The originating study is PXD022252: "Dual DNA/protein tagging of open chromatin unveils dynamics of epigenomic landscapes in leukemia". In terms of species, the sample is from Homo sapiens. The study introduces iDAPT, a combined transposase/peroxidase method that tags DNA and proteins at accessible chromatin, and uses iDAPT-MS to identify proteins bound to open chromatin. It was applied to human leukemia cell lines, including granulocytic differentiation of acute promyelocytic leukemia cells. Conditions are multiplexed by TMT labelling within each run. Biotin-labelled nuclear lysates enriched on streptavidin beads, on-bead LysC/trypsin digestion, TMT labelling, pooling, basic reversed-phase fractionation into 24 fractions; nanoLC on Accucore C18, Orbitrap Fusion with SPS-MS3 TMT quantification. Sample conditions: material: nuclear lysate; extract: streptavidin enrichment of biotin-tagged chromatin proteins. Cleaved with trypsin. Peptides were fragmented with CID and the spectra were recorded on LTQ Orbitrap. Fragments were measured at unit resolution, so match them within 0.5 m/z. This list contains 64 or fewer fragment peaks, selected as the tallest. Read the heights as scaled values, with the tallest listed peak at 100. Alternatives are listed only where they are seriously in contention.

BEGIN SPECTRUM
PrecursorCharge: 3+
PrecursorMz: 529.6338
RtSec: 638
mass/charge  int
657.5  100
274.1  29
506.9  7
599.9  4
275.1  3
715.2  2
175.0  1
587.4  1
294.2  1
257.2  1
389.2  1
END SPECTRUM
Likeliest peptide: (tmt)-K(tmt)PNVDADDVR
Conf.: very high, 99%
Alternatives: n/a
Formula: C62[13C]8H117N17[15N]2O22; Theoretical neutral mass: 1585.8830 Da; Mass error: -2.1 ppm; Explained intensity: 94%; Cleavages seen: 4 of 9; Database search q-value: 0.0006; Protein's organism: Homo sapiens; Neutral mass: 1585.880 Da
Interpreted peaks: b8 2+ (657.5); y2 (274.1); b5 2+ (506.9); b7 2+ (599.9); b1 (587.4); y3 (389.2)